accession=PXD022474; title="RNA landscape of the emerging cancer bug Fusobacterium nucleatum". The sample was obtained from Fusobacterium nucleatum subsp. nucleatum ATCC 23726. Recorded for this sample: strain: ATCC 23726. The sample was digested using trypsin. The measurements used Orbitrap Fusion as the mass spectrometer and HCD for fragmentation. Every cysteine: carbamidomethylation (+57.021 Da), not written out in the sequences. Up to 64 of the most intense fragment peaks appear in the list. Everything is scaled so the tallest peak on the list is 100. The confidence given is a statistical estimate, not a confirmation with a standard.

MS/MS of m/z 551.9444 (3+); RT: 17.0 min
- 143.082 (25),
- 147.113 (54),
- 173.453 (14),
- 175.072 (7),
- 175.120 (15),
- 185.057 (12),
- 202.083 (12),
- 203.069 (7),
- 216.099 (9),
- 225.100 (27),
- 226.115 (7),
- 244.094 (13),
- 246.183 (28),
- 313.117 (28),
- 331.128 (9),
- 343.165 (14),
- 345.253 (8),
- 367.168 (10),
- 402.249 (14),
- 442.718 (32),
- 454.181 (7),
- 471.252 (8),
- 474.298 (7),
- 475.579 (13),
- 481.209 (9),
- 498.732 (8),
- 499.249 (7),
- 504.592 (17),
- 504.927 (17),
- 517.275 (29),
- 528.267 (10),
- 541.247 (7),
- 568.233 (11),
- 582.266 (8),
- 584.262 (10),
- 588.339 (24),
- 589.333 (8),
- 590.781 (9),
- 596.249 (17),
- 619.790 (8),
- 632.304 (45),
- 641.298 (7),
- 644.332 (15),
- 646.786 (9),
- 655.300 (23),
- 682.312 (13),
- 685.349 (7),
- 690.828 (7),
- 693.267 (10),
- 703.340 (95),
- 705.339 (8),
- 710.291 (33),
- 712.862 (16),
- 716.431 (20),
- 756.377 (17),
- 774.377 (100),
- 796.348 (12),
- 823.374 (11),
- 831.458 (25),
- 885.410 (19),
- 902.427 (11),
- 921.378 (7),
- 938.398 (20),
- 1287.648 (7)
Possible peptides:
- AASHNDNLDKNEVVK | 0.99
Modifications: none | Theoretical neutral mass: 1652.8118 Da | Explained intensity: 43% | Cleavages seen: 14 of 14 | Source protein: ADP-L-glycero-D-manno-heptose-6-epimerase (hldD, Q8RIA5) | Protein's organism: Fusobacterium nucleatum
Annotated peaks: 147.113 y1 +K, 246.183 y2 +V, 345.253 y3 +V, 474.298 y4 +E, 588.339 y5 +N, 716.431 y6 +K, 831.458 y7 +D, 1287.648 y11, 644.332 y11++, 712.862 y12++ +H, 475.579 y12+++, 756.377 y13++ +S, 504.592 y13+++, 528.267 y14+++ +A, 143.082 b2 +AA, 367.168 b4 +SH, 481.209 b5 +N, 596.249 b6 +D, 710.291 b7 +N, 823.374 b8 +L, 938.398 b9 +D, 590.781 b11++ +KN, 655.300 b12++ +E, 693.267 b7-NH3, 921.378 b9-NH3, 582.266 b11-NH3++, 646.786 b12-NH3++, 343.165 internal-DNL, 504.927 y13+++ M+1
Probably co-isolated: DSQAADDQVR [z=2] - 175.120 y1, 203.069 b2, 331.128 b3, 402.249 y3, 517.275 y4, 632.304 y5, 703.340 y6, 774.377 y7